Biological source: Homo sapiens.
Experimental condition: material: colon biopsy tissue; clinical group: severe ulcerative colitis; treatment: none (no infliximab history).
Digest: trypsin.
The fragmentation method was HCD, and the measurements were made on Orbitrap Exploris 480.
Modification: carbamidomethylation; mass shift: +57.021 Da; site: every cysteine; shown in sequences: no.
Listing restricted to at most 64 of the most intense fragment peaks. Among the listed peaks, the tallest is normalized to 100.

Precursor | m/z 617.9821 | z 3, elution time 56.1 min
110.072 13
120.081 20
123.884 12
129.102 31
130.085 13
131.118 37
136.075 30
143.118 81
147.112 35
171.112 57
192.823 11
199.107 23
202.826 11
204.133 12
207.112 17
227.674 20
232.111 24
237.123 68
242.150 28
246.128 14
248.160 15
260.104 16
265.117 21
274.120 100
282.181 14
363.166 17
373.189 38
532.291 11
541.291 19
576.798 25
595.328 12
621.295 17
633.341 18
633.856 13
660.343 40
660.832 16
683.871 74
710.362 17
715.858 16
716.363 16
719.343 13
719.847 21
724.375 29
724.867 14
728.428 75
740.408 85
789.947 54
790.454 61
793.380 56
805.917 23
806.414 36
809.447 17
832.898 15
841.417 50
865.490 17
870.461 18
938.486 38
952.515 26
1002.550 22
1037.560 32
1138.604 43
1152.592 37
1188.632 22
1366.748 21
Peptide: AVAYQMWQNLAKAETK
Match probability: 99%
Modified residues: none; Formula: C83H130N22O24S; Bond coverage: 8 of 15; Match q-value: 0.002; Stretches of unproven order: A1-V2, Q8-E14
Fragment ions:
110.072 13 none
120.081 20 none
123.884 12 none
129.102 31 y1-H2O
130.085 13 y1-NH3
131.118 37 none
136.075 30 immonium Y
143.118 81 a2
147.112 35 y1
171.112 57 b2
192.823 11 none
199.107 23 none
202.826 11 none
204.133 12 none
207.112 17 none
227.674 20 none
232.111 24 none
237.123 68 none
242.150 28 b3
246.128 14 none
248.160 15 y2
260.104 16 none
265.117 21 none
274.120 100 none
282.181 14 none
363.166 17 internal AYQ
373.189 38 none
532.291 11 none
541.291 19 none
576.798 25 none
595.328 12 none
621.295 17 none
633.341 18 none
633.856 13 none
660.343 40 y11++
660.832 16 none
683.871 74 none
710.362 17 none
715.858 16 y12-NH3++
716.363 16 y12-NH3++ M+1
719.343 13 none
719.847 21 none
724.375 29 y12++
724.867 14 none
728.428 75 none
740.408 85 none
789.947 54 none
790.454 61 none
793.380 56 none
805.917 23 y13++
806.414 36 y13++ M+1
809.447 17 none
832.898 15 y14-NH3++
841.417 50 y14++
865.490 17 none
870.461 18 none
938.486 38 none
952.515 26 none
1002.550 22 y9
1037.560 32 none
1138.604 43 none
1152.592 37 none
1188.632 22 y10
1366.748 21 none
Another precursor seems to contribute: ICVITLAESHPVLQSGK/3 at m/z 618.00, with y2 204.133, b2 274.120, b3 373.189, y7 728.428, y8 865.490, y9 952.515, y11 1152.592